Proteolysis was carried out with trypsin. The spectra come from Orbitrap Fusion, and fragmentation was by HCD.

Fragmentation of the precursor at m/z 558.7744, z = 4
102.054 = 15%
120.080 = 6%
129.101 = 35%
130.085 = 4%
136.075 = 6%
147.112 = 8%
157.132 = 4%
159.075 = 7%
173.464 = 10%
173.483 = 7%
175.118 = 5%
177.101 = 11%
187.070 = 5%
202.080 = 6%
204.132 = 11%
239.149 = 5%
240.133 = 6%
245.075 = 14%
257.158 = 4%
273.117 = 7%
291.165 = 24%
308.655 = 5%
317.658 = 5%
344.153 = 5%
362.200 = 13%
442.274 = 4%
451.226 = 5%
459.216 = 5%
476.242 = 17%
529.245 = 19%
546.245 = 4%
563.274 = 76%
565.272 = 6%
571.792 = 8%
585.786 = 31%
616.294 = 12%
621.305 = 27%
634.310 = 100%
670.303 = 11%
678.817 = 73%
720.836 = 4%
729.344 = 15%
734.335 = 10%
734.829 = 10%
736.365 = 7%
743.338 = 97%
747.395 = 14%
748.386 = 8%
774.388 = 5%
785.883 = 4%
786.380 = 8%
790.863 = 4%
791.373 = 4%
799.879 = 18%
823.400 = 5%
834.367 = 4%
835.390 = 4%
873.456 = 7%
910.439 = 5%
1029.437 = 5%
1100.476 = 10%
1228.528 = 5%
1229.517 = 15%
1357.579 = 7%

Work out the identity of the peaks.
102.054: Imm-E
120.080: b2-H2O^2
129.101: y1-H2O
130.085: y1-NH3
147.112: y1
159.075: int(AS)
187.070: int(AD)
202.080: int(SN)
204.132: y2
239.149: b2-H2O
240.133: b2-NH3
245.075: int(DE)
257.158: b2
273.117: int(ASN)
291.165: y3
308.655: y7-H2O^2
317.658: y7^2
344.153: int(ASNA)
362.200: y4
459.216: y5-NH3
476.242: y5
529.245: b9^2
546.245: y6-NH3
563.274: y6
585.786: b10^2
616.294: y7-H2O
621.305: b11^2
634.310: y7
670.303: b12-NH3^2
678.817: b12^2
734.335: b13-H2O^2
734.829: b13-NH3^2
743.338: b13^2
747.395: y8
791.373: b14-NH3^2
799.879: b14^2
835.390: b15^2

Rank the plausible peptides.
KQAEAERDELADELASNASGK
Assignment confidence: 99%

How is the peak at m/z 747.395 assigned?
At m/z 747.395: y8, corresponding to the last 8 residues (LASNASGK), charge 1+.

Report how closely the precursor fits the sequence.
From the calculated m/z, 558.7739, an error of +0.9 ppm follows.

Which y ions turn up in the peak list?
y1, y2, y3, y4, y5, y6, y7 and y8.